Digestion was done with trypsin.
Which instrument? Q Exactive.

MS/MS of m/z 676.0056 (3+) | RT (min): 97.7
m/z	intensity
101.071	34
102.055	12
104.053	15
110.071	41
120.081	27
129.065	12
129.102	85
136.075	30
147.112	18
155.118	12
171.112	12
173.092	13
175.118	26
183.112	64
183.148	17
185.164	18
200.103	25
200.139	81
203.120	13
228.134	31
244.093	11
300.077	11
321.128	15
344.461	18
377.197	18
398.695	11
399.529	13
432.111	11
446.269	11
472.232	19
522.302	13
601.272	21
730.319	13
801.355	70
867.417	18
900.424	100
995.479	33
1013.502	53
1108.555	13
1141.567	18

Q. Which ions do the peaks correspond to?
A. 147.112 y1 +K, 472.232 y4 +MGH, 601.272 y5 +E, 730.319 y6 +E, 801.355 y7 +A, 900.424 y8 +V, 1141.567 y10 +QL, 228.134 b2 +QV, 129.102 y1-H2O, 867.417 b8-H2O, 995.479 b9-H2O, 1108.555 b10-H2O, 101.071 a1, 200.139 a2, 1013.502 precursor^2+, 171.112 internal-VA, 173.092 internal-TA, 200.103 internal-AQ, 244.093 internal-DQ, 102.055 imm E, 104.053 imm M, 110.071 imm H

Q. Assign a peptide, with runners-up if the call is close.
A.
1. QVIDQETAQLVAEEMGHK | 99%

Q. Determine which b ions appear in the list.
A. b2.

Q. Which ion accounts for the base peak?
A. m/z 900.424: y8, the last 8 residues (VAEEMGHK), charge 1+.